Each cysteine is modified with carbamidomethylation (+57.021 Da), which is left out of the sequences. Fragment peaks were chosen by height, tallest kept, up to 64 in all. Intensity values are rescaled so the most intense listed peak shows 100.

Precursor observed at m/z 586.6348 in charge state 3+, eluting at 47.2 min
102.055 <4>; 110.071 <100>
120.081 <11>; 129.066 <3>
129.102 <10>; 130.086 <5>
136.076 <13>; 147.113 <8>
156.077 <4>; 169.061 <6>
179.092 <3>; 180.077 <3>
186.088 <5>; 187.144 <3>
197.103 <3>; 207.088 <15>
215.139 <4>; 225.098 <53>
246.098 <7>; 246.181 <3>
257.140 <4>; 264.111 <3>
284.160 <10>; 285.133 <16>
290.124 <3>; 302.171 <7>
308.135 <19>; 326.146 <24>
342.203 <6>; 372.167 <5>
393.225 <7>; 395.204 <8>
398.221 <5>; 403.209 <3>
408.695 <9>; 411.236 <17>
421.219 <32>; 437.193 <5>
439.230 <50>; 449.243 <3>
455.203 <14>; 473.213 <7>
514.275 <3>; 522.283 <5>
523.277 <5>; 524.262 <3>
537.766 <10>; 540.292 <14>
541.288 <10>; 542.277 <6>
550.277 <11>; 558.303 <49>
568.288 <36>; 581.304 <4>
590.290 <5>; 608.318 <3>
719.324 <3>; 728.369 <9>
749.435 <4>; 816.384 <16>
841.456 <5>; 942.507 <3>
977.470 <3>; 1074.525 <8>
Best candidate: ERPPTFLTPEGNASNK - 0.90
PTMs: none
Elemental formula: C76H120N22O26
Calculated monoisotopic mass: 1756.8744 Da
Mass error: +4.6 ppm
Species: Homo sapiens
Observed mass: 1756.883 Da
Stretches of unproven order: E1-T5, G11-N15
Assignments: 816.384 is y8; 120.081 is Imm-F; 129.102 is y1-H2O; 728.369 is b6; 408.695 is y8²⁺; 147.113 is y1; 841.456 is b7; 130.086 is y1-NH3; 590.290 is y6; 102.055 is a1; 581.304 is b5; 942.507 is b8; 719.324 is y7

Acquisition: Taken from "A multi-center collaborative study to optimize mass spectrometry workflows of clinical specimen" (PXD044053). The sample derives from Homo sapiens. The sample was digested using trypsin. The spectra were recorded with HCD fragmentation.